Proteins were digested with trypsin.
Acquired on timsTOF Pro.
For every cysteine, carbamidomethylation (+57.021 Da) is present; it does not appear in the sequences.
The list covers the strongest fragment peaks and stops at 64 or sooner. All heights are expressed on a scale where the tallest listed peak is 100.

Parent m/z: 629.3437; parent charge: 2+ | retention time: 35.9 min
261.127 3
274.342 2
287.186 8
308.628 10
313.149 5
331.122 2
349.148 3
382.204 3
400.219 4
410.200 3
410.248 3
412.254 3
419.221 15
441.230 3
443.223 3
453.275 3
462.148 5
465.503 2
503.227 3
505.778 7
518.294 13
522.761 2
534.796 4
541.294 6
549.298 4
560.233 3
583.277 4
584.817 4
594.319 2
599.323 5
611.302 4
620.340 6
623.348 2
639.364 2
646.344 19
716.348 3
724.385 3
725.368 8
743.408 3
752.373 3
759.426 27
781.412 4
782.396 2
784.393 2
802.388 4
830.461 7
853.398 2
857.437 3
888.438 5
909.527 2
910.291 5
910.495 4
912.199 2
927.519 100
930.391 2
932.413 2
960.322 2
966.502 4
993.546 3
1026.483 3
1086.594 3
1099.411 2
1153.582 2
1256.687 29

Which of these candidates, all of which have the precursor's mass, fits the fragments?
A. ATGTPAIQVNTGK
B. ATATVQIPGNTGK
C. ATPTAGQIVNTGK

Candidate A: ATGTPAIQVNTGK. Match counts for b and y ions: 6 for A, 1 for B and 3 for C.

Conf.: 99%
Assigned peaks: b4-H2O at 313.149; b5-H2O at 410.200; internal AIQV at 412.254; y4 at 419.221; internal QVNT at 443.223; y10-H2O^2 at 505.778; y5 at 518.294; y12-H2O^2 at 584.817; b7-H2O at 594.319; precursor-H2O^2 at 620.340; internal PAIQVN at 623.348; y6 at 646.344; y7 at 759.426; y8 at 830.461; y9-NH3 at 910.495; y9 at 927.519